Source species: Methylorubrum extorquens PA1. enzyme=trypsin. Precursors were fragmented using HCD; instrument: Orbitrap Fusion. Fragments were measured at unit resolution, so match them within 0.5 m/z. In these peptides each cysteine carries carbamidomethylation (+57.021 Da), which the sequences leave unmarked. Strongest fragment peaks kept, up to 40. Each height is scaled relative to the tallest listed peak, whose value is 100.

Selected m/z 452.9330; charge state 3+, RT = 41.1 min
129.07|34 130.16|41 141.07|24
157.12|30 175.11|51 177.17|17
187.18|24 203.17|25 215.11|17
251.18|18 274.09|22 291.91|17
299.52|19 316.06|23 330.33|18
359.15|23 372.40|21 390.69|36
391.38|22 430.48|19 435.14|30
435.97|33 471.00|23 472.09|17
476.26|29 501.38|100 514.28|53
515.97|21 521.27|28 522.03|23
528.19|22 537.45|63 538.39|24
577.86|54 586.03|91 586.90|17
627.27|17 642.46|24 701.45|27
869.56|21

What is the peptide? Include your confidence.
TTITANLKPLER
Confidence in the match: confident

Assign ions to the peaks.
157.12	y(1)-H2O
175.11	y(1)
203.17	b(2)
316.06	b(3)
435.14	y(7)++
471.00	y(8)++ or b(9)++
514.28	y(4)
521.27	y(9)++
577.86	y(10)++
642.46	y(5)
869.56	y(7)

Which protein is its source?
Transcriptional regulator, MarR family (TK0001_1746, A0A2N9ALX4), residues 75 to 86; it is shared, with other genes numbering 1.

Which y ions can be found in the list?
y1, y4, y5, y7, y9 and y10.

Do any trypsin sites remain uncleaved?
No missed cleavages.